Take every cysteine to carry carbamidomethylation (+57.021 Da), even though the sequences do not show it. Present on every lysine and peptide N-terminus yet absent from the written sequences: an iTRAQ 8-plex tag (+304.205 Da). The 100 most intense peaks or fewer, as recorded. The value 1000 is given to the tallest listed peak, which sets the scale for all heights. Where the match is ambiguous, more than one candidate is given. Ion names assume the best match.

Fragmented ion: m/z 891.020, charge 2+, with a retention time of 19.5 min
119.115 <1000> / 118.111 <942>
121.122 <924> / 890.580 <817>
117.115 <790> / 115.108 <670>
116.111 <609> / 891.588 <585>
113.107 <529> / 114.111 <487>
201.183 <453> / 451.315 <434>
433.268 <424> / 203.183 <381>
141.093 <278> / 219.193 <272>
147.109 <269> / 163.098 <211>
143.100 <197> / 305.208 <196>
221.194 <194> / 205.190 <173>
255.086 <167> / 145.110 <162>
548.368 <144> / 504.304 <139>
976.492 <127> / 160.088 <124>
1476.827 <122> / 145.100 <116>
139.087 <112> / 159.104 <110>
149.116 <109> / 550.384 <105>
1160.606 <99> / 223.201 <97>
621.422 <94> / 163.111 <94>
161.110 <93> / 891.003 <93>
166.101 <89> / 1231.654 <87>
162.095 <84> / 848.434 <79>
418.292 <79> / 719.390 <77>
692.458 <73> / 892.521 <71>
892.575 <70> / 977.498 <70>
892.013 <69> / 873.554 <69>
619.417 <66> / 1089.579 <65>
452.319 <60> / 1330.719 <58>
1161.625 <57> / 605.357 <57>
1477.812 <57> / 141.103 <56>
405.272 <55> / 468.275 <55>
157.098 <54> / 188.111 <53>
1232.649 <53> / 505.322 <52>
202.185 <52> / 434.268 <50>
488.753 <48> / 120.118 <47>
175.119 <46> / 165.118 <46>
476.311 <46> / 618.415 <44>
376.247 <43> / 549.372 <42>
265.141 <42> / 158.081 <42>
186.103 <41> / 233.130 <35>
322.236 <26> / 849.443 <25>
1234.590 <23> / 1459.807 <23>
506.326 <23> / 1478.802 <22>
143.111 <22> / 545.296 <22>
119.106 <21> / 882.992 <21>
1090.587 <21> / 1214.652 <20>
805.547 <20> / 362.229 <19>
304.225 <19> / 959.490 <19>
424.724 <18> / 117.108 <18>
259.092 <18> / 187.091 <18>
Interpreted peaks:
  113.107 tag reporter
  114.111 tag reporter
  115.108 tag reporter
  116.111 tag reporter
  117.108 tag reporter
  117.115 tag reporter
  118.111 tag reporter
  119.106 tag reporter
  119.115 tag reporter
  120.118 tag reporter
  121.122 tag reporter
  405.272 a1
  433.268 b1
  434.268 b1 isotope
  451.315 y1
  452.319 y1 isotope
  476.311 a2
  504.304 b2
  550.384 y2
  605.357 b3
  621.422 y3
  692.458 y4
  719.390 b4
  805.547 y5
  848.434 b5
  849.443 b5 isotope
  976.492 b6
  977.498 b6 isotope
  1089.579 b7
  1090.587 b7 isotope
  1160.606 b8
  1231.654 b9
  1232.649 b9 isotope
  1330.719 b10
Best candidate: QATNEQLAAVK
Posterior probability: 99%
PTMs: only the fixed ones
Elemental formula: C63[13C]14H133N21[15N]2O24
Calculated monoisotopic mass: 1780.0304 Da
Share of listed intensity explained: 53%
Bonds covered: 10 of 10
Protein match: DUF2442 domain-containing protein (MAE_01680, B0JRE5)
Residues: 51-61
Neutral mass: 1780.025 Da
Order taken from the database: none

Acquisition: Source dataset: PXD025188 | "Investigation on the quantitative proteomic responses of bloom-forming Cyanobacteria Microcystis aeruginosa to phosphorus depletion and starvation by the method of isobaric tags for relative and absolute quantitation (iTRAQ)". The sample material stems from Microcystis aeruginosa. Conditions of this sample: strain: FACHB-905; material: cells; medium: BG-11 with varied phosphorus; time: 7 days; mixed conditions: phosphorus 5.4 mg/L (2 replicates), 0.054 mg/L (3 replicates), 0 mg/L (3 replicates); fraction: SCX fraction 6. The proteins were cleaved with trypsin. Fragmentation was carried out by HCD, with Q Exactive HF as the instrument.